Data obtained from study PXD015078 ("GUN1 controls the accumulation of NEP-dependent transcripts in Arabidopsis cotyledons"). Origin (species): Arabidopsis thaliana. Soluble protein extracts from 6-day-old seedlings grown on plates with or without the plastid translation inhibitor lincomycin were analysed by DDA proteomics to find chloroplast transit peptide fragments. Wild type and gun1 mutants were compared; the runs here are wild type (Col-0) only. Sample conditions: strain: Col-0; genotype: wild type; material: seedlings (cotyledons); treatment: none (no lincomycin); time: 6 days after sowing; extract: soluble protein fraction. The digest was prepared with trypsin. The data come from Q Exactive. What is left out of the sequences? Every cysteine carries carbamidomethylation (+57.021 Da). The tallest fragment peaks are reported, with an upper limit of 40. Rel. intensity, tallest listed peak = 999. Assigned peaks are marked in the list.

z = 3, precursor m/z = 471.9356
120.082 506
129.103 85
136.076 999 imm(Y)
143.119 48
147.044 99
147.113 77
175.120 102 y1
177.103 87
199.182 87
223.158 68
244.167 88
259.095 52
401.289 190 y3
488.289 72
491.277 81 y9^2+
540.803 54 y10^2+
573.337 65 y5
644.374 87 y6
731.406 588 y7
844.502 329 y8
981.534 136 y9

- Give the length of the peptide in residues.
  Residues: 13.

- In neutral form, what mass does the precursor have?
  (m/z − 1.00728) × 3 = 1412.785 Da.

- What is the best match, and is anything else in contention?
  YGLVHISAGDLLR
Match probability: 99%

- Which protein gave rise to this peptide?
  Adenylate kinase 2, chloroplastic (At5g47840, Q9FIJ7), residues 88 to 100; it is shared, with other genes numbering 3.